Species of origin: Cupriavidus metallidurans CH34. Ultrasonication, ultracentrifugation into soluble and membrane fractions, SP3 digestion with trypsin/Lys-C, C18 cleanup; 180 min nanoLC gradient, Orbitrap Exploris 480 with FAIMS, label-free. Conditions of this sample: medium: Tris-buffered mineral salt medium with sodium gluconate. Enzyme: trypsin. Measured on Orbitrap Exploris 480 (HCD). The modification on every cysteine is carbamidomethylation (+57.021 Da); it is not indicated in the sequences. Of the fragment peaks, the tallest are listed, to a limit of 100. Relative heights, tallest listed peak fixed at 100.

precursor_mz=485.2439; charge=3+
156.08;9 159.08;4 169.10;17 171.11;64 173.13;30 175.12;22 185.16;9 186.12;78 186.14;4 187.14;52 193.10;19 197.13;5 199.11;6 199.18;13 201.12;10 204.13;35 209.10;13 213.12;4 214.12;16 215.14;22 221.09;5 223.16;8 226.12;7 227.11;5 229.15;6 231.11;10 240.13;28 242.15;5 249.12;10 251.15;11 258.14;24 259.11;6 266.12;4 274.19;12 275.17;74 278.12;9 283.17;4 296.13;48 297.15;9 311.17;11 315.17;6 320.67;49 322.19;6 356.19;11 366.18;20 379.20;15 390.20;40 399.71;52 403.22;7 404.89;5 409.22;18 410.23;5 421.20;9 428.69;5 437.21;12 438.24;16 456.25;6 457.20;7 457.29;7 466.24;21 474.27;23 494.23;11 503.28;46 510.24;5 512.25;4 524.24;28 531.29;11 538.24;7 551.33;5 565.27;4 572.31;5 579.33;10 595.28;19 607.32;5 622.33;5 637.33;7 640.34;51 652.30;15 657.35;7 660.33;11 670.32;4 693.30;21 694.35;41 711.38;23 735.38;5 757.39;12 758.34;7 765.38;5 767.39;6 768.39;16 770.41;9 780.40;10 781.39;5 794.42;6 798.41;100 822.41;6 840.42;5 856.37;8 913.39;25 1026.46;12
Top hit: NVTIIGYGSQGHAH
Posterior probability: 85%
Other contenders: something unlisted, 15%
Modified residues: none | Chemical formula: C63H96N20O20 | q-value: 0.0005 | From protein: Ketol-acid reductoisomerase (NADP(+)) (ilvC, Q1LPX7) | Species: Cupriavidus metallidurans | Neutral mass: 1452.710 Da | Cleavage: one end was not made by the enzyme
Fragment ions: y(1) at 156.08; y(4) at 421.20; y(7) at 693.30; y(8) at 856.37; y(8)(2+) at 428.69; y(9) at 913.39; y(9)(2+) at 457.20; y(10) at 1026.46; b(2) at 214.12; b(3) at 315.17; y(2)-H2O at 209.10; b(3)-H2O at 297.15; a(2) at 186.12